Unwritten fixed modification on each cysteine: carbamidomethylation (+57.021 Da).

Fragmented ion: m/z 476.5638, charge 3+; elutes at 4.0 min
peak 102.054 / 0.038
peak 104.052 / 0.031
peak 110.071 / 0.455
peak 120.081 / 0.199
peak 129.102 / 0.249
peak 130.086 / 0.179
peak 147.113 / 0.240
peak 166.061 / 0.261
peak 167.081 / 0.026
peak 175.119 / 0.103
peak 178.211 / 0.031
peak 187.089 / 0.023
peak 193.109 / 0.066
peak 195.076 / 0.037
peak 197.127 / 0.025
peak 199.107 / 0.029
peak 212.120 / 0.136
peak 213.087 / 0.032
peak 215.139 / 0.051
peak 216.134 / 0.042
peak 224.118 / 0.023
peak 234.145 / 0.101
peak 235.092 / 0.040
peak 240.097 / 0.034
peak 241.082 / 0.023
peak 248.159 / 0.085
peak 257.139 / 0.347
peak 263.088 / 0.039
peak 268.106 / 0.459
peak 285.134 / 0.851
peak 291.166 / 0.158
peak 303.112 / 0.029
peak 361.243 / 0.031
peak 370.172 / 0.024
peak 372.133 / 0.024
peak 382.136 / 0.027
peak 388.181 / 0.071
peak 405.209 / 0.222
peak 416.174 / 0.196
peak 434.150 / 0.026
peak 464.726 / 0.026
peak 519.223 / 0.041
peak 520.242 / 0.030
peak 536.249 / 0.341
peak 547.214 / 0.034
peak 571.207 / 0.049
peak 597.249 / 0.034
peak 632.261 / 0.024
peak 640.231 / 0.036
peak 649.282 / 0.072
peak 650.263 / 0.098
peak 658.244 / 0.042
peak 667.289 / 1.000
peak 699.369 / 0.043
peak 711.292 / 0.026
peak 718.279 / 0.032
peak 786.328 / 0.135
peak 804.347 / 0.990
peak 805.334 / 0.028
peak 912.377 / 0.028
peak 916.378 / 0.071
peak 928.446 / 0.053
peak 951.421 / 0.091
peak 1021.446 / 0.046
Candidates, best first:
1. QELEDNSNHLTK, 0.90
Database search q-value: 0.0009; Measured neutral mass: 1426.670 Da; Residues whose order the peaks leave open: Q1-E4, D5-N6, S7-H9
Annotated peaks: 102.054 = E immonium | 110.071 = H immonium | 129.102 = y1-H2O | 130.086 = y1-NH3 | 147.113 = y1 | 240.097 = b2-H2O | 241.082 = b2-NH3 | 248.159 = y2 | 361.243 = y3 | 464.726 = y8++ | 520.242 = y9-H2O++ | 597.249 = b5-H2O | 699.369 = y6 | 711.292 = b6-H2O | 928.446 = y8

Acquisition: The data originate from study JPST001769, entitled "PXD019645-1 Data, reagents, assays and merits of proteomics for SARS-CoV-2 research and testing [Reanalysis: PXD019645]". Peptides were produced with trypsin as the protease. The spectra were recorded on Orbitrap Fusion Lumos.